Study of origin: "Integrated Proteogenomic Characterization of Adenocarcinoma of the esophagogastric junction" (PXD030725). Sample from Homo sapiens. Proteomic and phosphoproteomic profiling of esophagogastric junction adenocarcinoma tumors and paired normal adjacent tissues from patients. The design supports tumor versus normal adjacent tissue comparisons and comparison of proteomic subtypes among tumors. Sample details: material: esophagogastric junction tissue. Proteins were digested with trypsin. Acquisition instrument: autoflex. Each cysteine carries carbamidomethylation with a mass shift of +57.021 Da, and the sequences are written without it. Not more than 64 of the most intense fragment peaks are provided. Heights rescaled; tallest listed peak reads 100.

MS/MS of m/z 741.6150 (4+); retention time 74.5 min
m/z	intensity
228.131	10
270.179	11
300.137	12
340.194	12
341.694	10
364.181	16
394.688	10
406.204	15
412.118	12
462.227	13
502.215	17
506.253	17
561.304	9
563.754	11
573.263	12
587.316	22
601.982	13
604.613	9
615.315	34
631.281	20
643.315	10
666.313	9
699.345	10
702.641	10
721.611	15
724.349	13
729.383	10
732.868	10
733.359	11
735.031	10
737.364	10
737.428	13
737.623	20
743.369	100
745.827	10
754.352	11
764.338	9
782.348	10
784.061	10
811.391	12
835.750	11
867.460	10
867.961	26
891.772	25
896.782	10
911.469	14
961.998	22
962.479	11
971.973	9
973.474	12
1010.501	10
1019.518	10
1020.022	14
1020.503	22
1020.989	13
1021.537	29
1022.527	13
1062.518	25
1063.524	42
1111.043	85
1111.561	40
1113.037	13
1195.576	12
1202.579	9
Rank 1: M[Oxidation]KPEIQPSDTSYLWHIPLSYVTEGR (favoured, 75%) or MKP[Oxidation]EIQPSDTSYLWHIPLSYVTEGR (outside chance, 20%)
Organism: Homo sapiens
Peaks accounted for (top candidate):
- 462.227: y4
- 561.304: y5
- 724.349: y6
- 811.391: y7
- 406.204: y7 2+
- 1021.537: y9
- 729.383: y12 2+
- 867.460: y14 2+
- 1062.518: y18 2+
- 1111.043: y19 2+
- 896.782: y23 3+
- 615.315: b5
- 743.369: b6
- 971.973: b16 2+
- 1020.503: b17 2+
- 1010.501: y17-NH3 2+
- 563.754: b10-NH3 2+
- 1111.561: b19-H2O 2+
- 737.364: p-NH3 4+